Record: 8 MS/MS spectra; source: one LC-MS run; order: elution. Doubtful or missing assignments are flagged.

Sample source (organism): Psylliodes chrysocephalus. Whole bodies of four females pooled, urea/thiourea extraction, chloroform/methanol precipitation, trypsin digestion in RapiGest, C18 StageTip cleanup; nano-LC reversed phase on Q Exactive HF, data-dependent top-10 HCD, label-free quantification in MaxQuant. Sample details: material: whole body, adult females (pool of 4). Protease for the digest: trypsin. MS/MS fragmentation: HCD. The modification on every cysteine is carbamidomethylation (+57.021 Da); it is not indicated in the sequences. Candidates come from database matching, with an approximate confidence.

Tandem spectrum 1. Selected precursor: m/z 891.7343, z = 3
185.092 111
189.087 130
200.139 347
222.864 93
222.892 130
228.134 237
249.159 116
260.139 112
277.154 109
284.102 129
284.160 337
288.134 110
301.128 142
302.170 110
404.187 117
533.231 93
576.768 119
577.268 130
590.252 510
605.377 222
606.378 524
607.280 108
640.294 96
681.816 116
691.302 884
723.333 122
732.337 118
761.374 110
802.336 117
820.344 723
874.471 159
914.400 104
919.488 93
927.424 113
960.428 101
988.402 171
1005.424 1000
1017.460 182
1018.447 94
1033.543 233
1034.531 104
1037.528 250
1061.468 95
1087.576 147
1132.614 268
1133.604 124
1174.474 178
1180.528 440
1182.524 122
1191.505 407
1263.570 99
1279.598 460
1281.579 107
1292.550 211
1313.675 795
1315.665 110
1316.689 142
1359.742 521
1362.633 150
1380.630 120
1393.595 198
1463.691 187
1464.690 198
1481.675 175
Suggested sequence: TSIFTASHDGYVTTWNAETGENDR as its M+1 isotope - 99%
Modified residues: none
Monoisotopic mass: 2671.1787 Da
Share of listed intensity explained: 57%
Source protein: Actin-interacting protein 1 (PSYICH_LOCUS10029, A0A9P0GHV1)
Residues the ladder does not order: T1-S2, F4-H8, N16-A17, N22-R24
Interpreted peaks:
185.092 111 (?)
189.087 130 (b(2))
200.139 347 (?)
222.864 93 (?)
222.892 130 (?)
228.134 237 (?)
249.159 116 (?)
260.139 112 (int TW-28)
277.154 109 (?)
284.102 129 (?)
284.160 337 (b(3)-18)
288.134 110 (int TW)
301.128 142 (int WN)
302.170 110 (b(3))
404.187 117 (y(3))
533.231 93 (y(4))
576.768 119 (?)
577.268 130 (?)
590.252 510 (y(5))
605.377 222 (?)
606.378 524 (?)
607.280 108 (?)
640.294 96 (b(12)(2+))
681.816 116 (b(13)-18(2+))
691.302 884 (y(6))
723.333 122 (?)
732.337 118 (b(14)-18(2+))
761.374 110 (?)
802.336 117 (y(7)-18)
820.344 723 (y(7))
874.471 159 (?)
914.400 104 (y(16)(2+))
919.488 93 (?)
927.424 113 (?)
960.428 101 (b(9))
988.402 171 (y(9)-17)
1005.424 1000 (y(9))
1017.460 182 (b(10))
1018.447 94 (?)
1033.543 233 (?)
1034.531 104 (?)
1037.528 250 (?)
1061.468 95 (b(20)-18(2+))
1087.576 147 (?)
1132.614 268 (?)
1133.604 124 (?)
1174.474 178 (y(10)-17)
1180.528 440 (b(11))
1182.524 122 (?)
1191.505 407 (y(10))
1263.570 99 (?)
1279.598 460 (b(12))
1281.579 107 (?)
1292.550 211 (y(11))
1313.675 795 (?)
1315.665 110 (?)
1316.689 142 (?)
1359.742 521 (?)
1362.633 150 (b(13)-18)
1380.630 120 (b(13))
1393.595 198 (y(12))
1463.691 187 (b(14)-18)
1464.690 198 (b(14)-18 M+1)
1481.675 175 (b(14))

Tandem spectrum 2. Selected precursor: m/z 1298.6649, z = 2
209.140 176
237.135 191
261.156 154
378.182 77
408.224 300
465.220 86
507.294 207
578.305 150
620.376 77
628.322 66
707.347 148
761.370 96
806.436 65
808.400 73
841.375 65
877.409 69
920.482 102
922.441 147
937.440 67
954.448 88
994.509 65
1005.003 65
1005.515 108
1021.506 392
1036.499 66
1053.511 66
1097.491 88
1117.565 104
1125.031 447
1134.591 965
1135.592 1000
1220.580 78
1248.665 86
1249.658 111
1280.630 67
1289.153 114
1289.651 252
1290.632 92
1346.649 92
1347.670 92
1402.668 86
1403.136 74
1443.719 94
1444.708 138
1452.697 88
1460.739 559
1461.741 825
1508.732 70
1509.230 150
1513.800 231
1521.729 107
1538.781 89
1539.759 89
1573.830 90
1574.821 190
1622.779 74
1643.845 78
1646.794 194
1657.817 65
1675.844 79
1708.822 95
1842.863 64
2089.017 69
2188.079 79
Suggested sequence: HVGGNIETNVIPDN[+0.9840]TINGEIVFNK as its M+1 isotope - 75% / HVGGNIETNVIPDNTINGEIVFNK as its M+2 isotope - 10%
Source protein: Pulmonary surfactant-associated protein B (PSYICH_LOCUS5570, A0A9P0CT77)
Interpreted peaks under the best match:
209.140 176 (a(2))
237.135 191 (b(2))
261.156 154 (y(2))
378.182 77 (?)
408.224 300 (y(3))
465.220 86 (b(5))
507.294 207 (y(4))
578.305 150 (b(6))
620.376 77 (y(5))
628.322 66 (?)
707.347 148 (b(7))
761.370 96 (?)
806.436 65 (y(7))
808.400 73 (b(8))
841.375 65 (?)
877.409 69 (?)
920.482 102 (y(8))
922.441 147 (b(9))
937.440 67 (?)
954.448 88 (?)
994.509 65 (?)
1005.003 65 (?)
1005.515 108 (?)
1021.506 392 (b(10))
1036.499 66 (b(20)-17(2+))
1053.511 66 (?)
1097.491 88 (?)
1117.565 104 (b(11)-17)
1125.031 447 (?)
1134.591 965 (b(11))
1135.592 1000 (b(11) M+1)
1220.580 78 (?)
1248.665 86 (?)
1249.658 111 (y(11))
1280.630 67 (?)
1289.153 114 (p-18(2+))
1289.651 252 (p-17(2+))
1290.632 92 (?)
1346.649 92 (?)
1347.670 92 (?)
1402.668 86 (?)
1403.136 74 (?)
1443.719 94 (y(13)-18)
1444.708 138 (y(13)-17)
1452.697 88 (?)
1460.739 559 (?)
1461.741 825 (y(13))
1508.732 70 (?)
1509.230 150 (?)
1513.800 231 (?)
1521.729 107 (?)
1538.781 89 (?)
1539.759 89 (?)
1573.830 90 (?)
1574.821 190 (y(14))
1622.779 74 (?)
1643.845 78 (?)
1646.794 194 (?)
1657.817 65 (b(16)-18)
1675.844 79 (b(16))
1708.822 95 (?)
1842.863 64 (?)
2089.017 69 (b(20))
2188.079 79 (b(21))

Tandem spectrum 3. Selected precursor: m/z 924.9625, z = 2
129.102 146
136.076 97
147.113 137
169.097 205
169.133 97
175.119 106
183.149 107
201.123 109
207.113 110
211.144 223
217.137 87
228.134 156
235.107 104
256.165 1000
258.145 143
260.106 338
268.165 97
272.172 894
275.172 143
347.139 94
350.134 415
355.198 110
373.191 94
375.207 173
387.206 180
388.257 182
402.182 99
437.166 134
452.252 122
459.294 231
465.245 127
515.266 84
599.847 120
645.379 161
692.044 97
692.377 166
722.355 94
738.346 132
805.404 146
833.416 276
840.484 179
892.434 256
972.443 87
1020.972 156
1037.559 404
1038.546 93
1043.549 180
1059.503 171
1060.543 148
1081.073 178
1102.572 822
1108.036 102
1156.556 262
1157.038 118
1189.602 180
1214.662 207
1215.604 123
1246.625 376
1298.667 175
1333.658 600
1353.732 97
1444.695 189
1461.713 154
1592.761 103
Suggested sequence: AAIMQSGSPLSCWALQK as its M+1 isotope - 99%
Modified residues: only the fixed ones
Monoisotopic mass: 1846.9070 Da
Share of listed intensity explained: 50%
Source protein: Carboxylesterase type B domain-containing protein (PSYICH_LOCUS6585, A0A9P0CVS5)
Residues the ladder does not order: A1-I3, P9-L10
Interpreted peaks:
129.102 146 (y(1)-18)
136.076 97 (?)
147.113 137 (y(1))
169.097 205 (?)
169.133 97 (?)
175.119 106 (?)
183.149 107 (int PL-28)
201.123 109 (int LS)
207.113 110 (?)
211.144 223 (int PL)
217.137 87 (?)
228.134 156 (?)
235.107 104 (?)
256.165 1000 (b(3))
258.145 143 (y(2)-17)
260.106 338 (int MQ)
268.165 97 (?)
272.172 894 (?)
275.172 143 (y(2))
347.139 94 (int MQS)
350.134 415 (?)
355.198 110 (int GSPL)
373.191 94 (int IMQ)
375.207 173 (?)
387.206 180 (b(4))
388.257 182 (y(3))
402.182 99 (?)
437.166 134 (?)
452.252 122 (?)
459.294 231 (y(4))
465.245 127 (?)
515.266 84 (b(5))
599.847 120 (?)
645.379 161 (y(5))
692.044 97 (?)
692.377 166 (?)
722.355 94 (y(13)-18(2+))
738.346 132 (?)
805.404 146 (y(6))
833.416 276 (?)
840.484 179 (?)
892.434 256 (y(7))
972.443 87 (?)
1020.972 156 (?)
1037.559 404 (?)
1038.546 93 (?)
1043.549 180 (?)
1059.503 171 (?)
1060.543 148 (?)
1081.073 178 (?)
1102.572 822 (y(9))
1108.036 102 (?)
1156.556 262 (?)
1157.038 118 (?)
1189.602 180 (y(10))
1214.662 207 (?)
1215.604 123 (?)
1246.625 376 (y(11))
1298.667 175 (?)
1333.658 600 (y(12))
1353.732 97 (?)
1444.695 189 (y(13)-17)
1461.713 154 (y(13))
1592.761 103 (y(14))

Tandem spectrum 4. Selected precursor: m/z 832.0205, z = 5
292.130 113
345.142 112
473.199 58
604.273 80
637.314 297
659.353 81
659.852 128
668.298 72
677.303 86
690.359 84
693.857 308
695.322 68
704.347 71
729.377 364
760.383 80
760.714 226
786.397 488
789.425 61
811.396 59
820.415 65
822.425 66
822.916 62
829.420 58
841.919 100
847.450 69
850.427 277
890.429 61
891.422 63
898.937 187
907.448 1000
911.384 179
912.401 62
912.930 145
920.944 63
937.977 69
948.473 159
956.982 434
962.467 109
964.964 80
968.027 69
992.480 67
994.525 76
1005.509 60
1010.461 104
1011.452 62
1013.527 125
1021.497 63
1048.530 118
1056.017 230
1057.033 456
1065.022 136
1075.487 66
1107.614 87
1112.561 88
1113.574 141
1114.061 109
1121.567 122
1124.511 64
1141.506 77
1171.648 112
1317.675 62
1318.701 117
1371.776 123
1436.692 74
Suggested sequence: GAESQTSAADIHKPSGIMFLSLVNQNALGCWNTNRPLR as its M+2 isotope - 90%
Modified residues: only the fixed ones
Monoisotopic mass: 4153.0586 Da
Share of listed intensity explained: 60%
Source protein: Uncharacterized protein (PSYICH_LOCUS10330, A0A9P0D3Y2)
Residues the ladder does not order: G1-S4, T6-M18, G29-R38
Interpreted peaks:
292.130 113 (?)
345.142 112 (b(4))
473.199 58 (b(5))
604.273 80 (?)
637.314 297 (y(10)(2+))
659.353 81 (?)
659.852 128 (?)
668.298 72 (?)
677.303 86 (?)
690.359 84 (?)
693.857 308 (y(11)(2+))
695.322 68 (?)
704.347 71 (?)
729.377 364 (y(12)(2+))
760.383 80 (?)
760.714 226 (?)
786.397 488 (y(13)(2+))
789.425 61 (?)
811.396 59 (?)
820.415 65 (?)
822.425 66 (?)
822.916 62 (?)
829.420 58 (?)
841.919 100 (y(14)-17(2+))
847.450 69 (?)
850.427 277 (y(14)(2+))
890.429 61 (?)
891.422 63 (b(18)(2+))
898.937 187 (y(15)-17(2+))
907.448 1000 (y(15)(2+))
911.384 179 (?)
912.401 62 (?)
912.930 145 (?)
920.944 63 (?)
937.977 69 (?)
948.473 159 (y(16)-17(2+))
956.982 434 (y(16)(2+))
962.467 109 (?)
964.964 80 (b(19)(2+))
968.027 69 (?)
992.480 67 (?)
994.525 76 (?)
1005.509 60 (?)
1010.461 104 (?)
1011.452 62 (?)
1013.527 125 (y(17)(2+))
1021.497 63 (b(20)(2+))
1048.530 118 (y(18)-17(2+))
1056.017 230 (b(21)-18(2+))
1057.033 456 (y(18)(2+))
1065.022 136 (b(21)(2+))
1075.487 66 (?)
1107.614 87 (?)
1112.561 88 (b(22)-18(2+))
1113.574 141 (y(19)(2+))
1114.061 109 (?)
1121.567 122 (b(22)(2+))
1124.511 64 (?)
1141.506 77 (?)
1171.648 112 (?)
1317.675 62 (?)
1318.701 117 (?)
1371.776 123 (?)
1436.692 74 (?)

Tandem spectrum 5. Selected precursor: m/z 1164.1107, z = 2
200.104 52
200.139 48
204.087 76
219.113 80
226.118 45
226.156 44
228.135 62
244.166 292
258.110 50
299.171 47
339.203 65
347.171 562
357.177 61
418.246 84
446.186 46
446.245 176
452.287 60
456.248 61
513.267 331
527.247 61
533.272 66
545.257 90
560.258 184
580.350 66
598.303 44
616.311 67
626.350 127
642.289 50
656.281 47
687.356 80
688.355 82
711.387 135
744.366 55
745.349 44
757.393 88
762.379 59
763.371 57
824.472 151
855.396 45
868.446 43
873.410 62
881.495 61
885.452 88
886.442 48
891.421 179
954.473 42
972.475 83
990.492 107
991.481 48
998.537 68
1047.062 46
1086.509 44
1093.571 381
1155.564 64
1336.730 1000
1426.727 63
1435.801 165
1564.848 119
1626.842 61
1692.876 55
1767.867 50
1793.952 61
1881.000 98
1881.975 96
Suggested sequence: FAQVSTQEVPQLIQMIGPDPK as its M+1 isotope - 99%
Modified residues: none
Monoisotopic mass: 2325.2039 Da
Share of listed intensity explained: 69%
Source protein: PPPDE domain-containing protein (PSYICH_LOCUS9879, A0A9P0GHG8)
Residues the ladder does not order: F1-A2, T6-Q7, P10-L12, P18-D19, P20-K21
Interpreted peaks:
200.104 52 (int AQ)
200.139 48 (int QV-28)
204.087 76 (?)
219.113 80 (b(2))
226.118 45 (int PQ)
226.156 44 (y(2)-18)
228.135 62 (int QV)
244.166 292 (y(2))
258.110 50 (int QE)
299.171 47 (int AQV)
339.203 65 (int PQL)
347.171 562 (b(3))
357.177 61 (int QEV)
418.246 84 (a(4))
446.186 46 (int STQE)
446.245 176 (b(4))
452.287 60 (int PQLI)
456.248 61 (y(4))
513.267 331 (y(5))
527.247 61 (?)
533.272 66 (b(5))
545.257 90 (?)
560.258 184 (?)
580.350 66 (int PQLIQ)
598.303 44 (?)
616.311 67 (b(6)-18)
626.350 127 (y(6))
642.289 50 (?)
656.281 47 (?)
687.356 80 (?)
688.355 82 (?)
711.387 135 (int PQLIQM)
744.366 55 (b(7)-18)
745.349 44 (b(7)-17)
757.393 88 (y(7))
762.379 59 (b(7))
763.371 57 (?)
824.472 151 (?)
855.396 45 (?)
868.446 43 (?)
873.410 62 (b(8)-18)
881.495 61 (?)
885.452 88 (y(8))
886.442 48 (?)
891.421 179 (b(8))
954.473 42 (?)
972.475 83 (b(9)-18)
990.492 107 (b(9))
991.481 48 (?)
998.537 68 (y(9))
1047.062 46 (?)
1086.509 44 (?)
1093.571 381 (?)
1155.564 64 (?)
1336.730 1000 (y(12))
1426.727 63 (?)
1435.801 165 (y(13))
1564.848 119 (y(14))
1626.842 61 (?)
1692.876 55 (?)
1767.867 50 (?)
1793.952 61 (y(16))
1881.000 98 (?)
1881.975 96 (?)

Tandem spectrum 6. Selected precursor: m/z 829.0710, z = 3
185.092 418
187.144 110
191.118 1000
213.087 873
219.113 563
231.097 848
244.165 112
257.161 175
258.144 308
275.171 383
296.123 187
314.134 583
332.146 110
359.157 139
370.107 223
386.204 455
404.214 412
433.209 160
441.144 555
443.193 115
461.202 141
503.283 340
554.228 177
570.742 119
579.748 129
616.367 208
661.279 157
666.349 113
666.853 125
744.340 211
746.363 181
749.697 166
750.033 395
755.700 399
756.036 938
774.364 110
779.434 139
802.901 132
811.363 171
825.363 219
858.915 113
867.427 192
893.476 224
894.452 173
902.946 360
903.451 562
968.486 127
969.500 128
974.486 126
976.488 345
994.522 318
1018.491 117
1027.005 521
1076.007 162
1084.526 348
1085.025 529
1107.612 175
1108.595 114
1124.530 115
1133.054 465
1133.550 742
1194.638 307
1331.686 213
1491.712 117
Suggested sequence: FAPDTFAELCHSLTNYLVEQK as its M+2 isotope - 99%
Modified residues: only the fixed ones
Monoisotopic mass: 2482.1839 Da
Share of listed intensity explained: 76%
Source protein: COP9 signalosome complex subunit 3 (PSYICH_LOCUS15043, A0A9P0GLD7)
Residues the ladder does not order: F1-A2, Q20-K21
Interpreted peaks:
185.092 418 (int PD-28)
187.144 110 (?)
191.118 1000 (a(2))
213.087 873 (int PD)
219.113 563 (b(2))
231.097 848 (?)
244.165 112 (?)
257.161 175 (y(2)-18)
258.144 308 (y(2)-17)
275.171 383 (y(2))
296.123 187 (int PDT-18)
314.134 583 (int PDT)
332.146 110 (?)
359.157 139 (?)
370.107 223 (?)
386.204 455 (y(3)-18)
404.214 412 (y(3))
433.209 160 (?)
441.144 555 (?)
443.193 115 (?)
461.202 141 (int PDTF)
503.283 340 (y(4))
554.228 177 (?)
570.742 119 (?)
579.748 129 (?)
616.367 208 (y(5))
661.279 157 (int PDTFAE)
666.349 113 (y(11)(2+))
666.853 125 (y(11)(2+) M+1)
744.340 211 (?)
746.363 181 (y(12)(2+))
749.697 166 (?)
750.033 395 (?)
755.700 399 (y(19)(3+))
756.036 938 (y(19)(3+) M+1)
774.364 110 (?)
779.434 139 (y(6))
802.901 132 (y(13)(2+))
811.363 171 (?)
825.363 219 (?)
858.915 113 (y(14)-17(2+))
867.427 192 (y(14)(2+))
893.476 224 (y(7))
894.452 173 (y(15)-17(2+))
902.946 360 (y(15)(2+))
903.451 562 (y(15)(2+) M+1)
968.486 127 (?)
969.500 128 (?)
974.486 126 (?)
976.488 345 (y(16)(2+))
994.522 318 (y(8))
1018.491 117 (y(17)-17(2+))
1027.005 521 (y(17)(2+))
1076.007 162 (y(18)-17(2+))
1084.526 348 (y(18)(2+))
1085.025 529 (y(18)(2+) M+1)
1107.612 175 (y(9))
1108.595 114 (?)
1124.530 115 (y(19)-17(2+))
1133.054 465 (y(19)(2+))
1133.550 742 (y(19)(2+) M+1)
1194.638 307 (y(10))
1331.686 213 (y(11))
1491.712 117 (y(12))

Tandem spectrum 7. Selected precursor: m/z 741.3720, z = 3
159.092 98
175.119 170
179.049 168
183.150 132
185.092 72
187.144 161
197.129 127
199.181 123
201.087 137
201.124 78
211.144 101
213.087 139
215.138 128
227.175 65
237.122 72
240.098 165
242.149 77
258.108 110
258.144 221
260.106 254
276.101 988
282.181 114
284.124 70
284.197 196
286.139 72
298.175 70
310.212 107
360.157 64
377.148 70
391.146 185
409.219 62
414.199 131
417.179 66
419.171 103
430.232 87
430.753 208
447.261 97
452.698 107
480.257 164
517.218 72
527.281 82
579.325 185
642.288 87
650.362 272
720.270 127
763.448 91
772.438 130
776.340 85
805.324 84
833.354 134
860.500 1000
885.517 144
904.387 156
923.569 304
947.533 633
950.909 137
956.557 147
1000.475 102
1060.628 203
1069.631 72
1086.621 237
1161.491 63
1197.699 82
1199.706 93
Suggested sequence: VCMVDDLAEQLSPLAVAYAR as its M+1 isotope - 99%
Modified residues: only the fixed ones
Monoisotopic mass: 2220.0919 Da
Share of listed intensity explained: 40%
Source protein: Bifunctional purine biosynthesis protein ATIC (PSYICH_LOCUS1701, A0A9P0CFK2)
Residues the ladder does not order: V1-C2, V4-D6, E9-Q10, Y18-A19
Interpreted peaks:
159.092 98 (?)
175.119 170 (y(1))
179.049 168 (?)
183.150 132 (?)
185.092 72 (?)
187.144 161 (?)
197.129 127 (?)
199.181 123 (?)
201.087 137 (?)
201.124 78 (?)
211.144 101 (?)
213.087 139 (?)
215.138 128 (?)
227.175 65 (?)
237.122 72 (?)
240.098 165 (?)
242.149 77 (int AVA)
258.108 110 (?)
258.144 221 (?)
260.106 254 (b(2))
276.101 988 (?)
282.181 114 (int PLA)
284.124 70 (?)
284.197 196 (int LAV)
286.139 72 (?)
298.175 70 (int LSP)
310.212 107 (?)
360.157 64 (?)
377.148 70 (?)
391.146 185 (b(3))
409.219 62 (y(3))
414.199 131 (?)
417.179 66 (?)
419.171 103 (?)
430.232 87 (?)
430.753 208 (y(8)(2+))
447.261 97 (?)
452.698 107 (?)
480.257 164 (y(4))
517.218 72 (?)
527.281 82 (?)
579.325 185 (y(5))
642.288 87 (?)
650.362 272 (y(6))
720.270 127 (b(6))
763.448 91 (y(7))
772.438 130 (?)
776.340 85 (?)
805.324 84 (?)
833.354 134 (b(7))
860.500 1000 (y(8))
885.517 144 (?)
904.387 156 (b(8))
923.569 304 (?)
947.533 633 (y(9))
950.909 137 (?)
956.557 147 (?)
1000.475 102 (?)
1060.628 203 (?)
1069.631 72 (?)
1086.621 237 (?)
1161.491 63 (b(10))
1197.699 82 (?)
1199.706 93 (?)

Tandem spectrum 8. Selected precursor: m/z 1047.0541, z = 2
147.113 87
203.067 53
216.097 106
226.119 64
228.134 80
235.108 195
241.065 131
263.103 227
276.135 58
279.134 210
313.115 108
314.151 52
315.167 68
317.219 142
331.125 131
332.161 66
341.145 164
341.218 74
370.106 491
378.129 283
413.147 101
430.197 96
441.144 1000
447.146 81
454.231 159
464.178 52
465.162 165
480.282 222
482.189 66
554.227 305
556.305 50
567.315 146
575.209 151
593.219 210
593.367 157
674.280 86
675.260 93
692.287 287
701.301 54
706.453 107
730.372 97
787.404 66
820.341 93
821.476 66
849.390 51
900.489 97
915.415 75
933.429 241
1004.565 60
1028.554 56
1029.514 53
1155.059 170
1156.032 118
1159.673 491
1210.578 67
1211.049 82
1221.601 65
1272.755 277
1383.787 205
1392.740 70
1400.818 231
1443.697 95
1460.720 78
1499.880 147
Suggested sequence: DFDSQVQLLPQDILYGIK as its M+1 isotope - 99%
Modified residues: none
Monoisotopic mass: 2091.0888 Da
Share of listed intensity explained: 59%
Source protein: Uncharacterized protein (PSYICH_LOCUS9051, A0A9P0GAM3)
Residues the ladder does not order: D1-F2, L9-Q11, G16-I17
Interpreted peaks:
147.113 87 (y(1))
203.067 53 (int DS)
216.097 106 (int SQ)
226.119 64 (int PQ)
228.134 80 (int QV)
235.108 195 (a(2))
241.065 131 (?)
263.103 227 (b(2))
276.135 58 (?)
279.134 210 (?)
313.115 108 (int DSQ-18)
314.151 52 (?)
315.167 68 (int SQV)
317.219 142 (y(3))
331.125 131 (int DSQ)
332.161 66 (?)
341.145 164 (int PQD)
341.218 74 (int VQL)
370.106 491 (?)
378.129 283 (b(3))
413.147 101 (?)
430.197 96 (?)
441.144 1000 (?)
447.146 81 (b(4)-18)
454.231 159 (int LPQD)
464.178 52 (?)
465.162 165 (b(4))
480.282 222 (y(4))
482.189 66 (?)
554.227 305 (?)
556.305 50 (?)
567.315 146 (int PQDIL)
575.209 151 (b(5)-18)
593.219 210 (b(5))
593.367 157 (y(5))
674.280 86 (b(6)-18)
675.260 93 (b(6)-17)
692.287 287 (b(6))
701.301 54 (?)
706.453 107 (y(6))
730.372 97 (int PQDILY)
787.404 66 (?)
820.341 93 (b(7))
821.476 66 (y(7))
849.390 51 (?)
900.489 97 (?)
915.415 75 (b(8)-18)
933.429 241 (b(8))
1004.565 60 (?)
1028.554 56 (?)
1029.514 53 (?)
1155.059 170 (?)
1156.032 118 (?)
1159.673 491 (y(10))
1210.578 67 (?)
1211.049 82 (?)
1221.601 65 (?)
1272.755 277 (y(11))
1383.787 205 (y(12)-17)
1392.740 70 (?)
1400.818 231 (y(12))
1443.697 95 (?)
1460.720 78 (?)
1499.880 147 (y(13))